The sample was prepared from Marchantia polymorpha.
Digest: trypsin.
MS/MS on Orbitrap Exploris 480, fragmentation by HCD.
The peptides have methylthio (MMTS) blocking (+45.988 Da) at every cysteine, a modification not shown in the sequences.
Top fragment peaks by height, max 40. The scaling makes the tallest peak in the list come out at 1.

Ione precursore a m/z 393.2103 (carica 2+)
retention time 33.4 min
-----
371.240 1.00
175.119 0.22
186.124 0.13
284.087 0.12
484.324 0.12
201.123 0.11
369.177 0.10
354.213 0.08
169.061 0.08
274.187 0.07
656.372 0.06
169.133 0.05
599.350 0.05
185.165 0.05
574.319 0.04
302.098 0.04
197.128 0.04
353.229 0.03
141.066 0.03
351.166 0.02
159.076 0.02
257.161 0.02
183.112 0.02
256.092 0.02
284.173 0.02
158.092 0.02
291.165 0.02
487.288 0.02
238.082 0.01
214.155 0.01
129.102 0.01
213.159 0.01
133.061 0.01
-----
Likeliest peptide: EGDIPVR (99%)
Precursor error: -2.4 ppm | Bonds covered: 6 of 6 | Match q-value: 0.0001
Peak assignments:
158.092	y1-NH3
159.076	a2
169.061	b2-H2O
169.133	int. PV-CO
175.119	y1
197.128	int. PV
257.161	y2-NH3
274.187	y2
284.087	b3-H2O
302.098	b3
353.229	y3-H2O
354.213	y3-NH3
371.240	y3
484.324	y4
599.350	y5
656.372	y6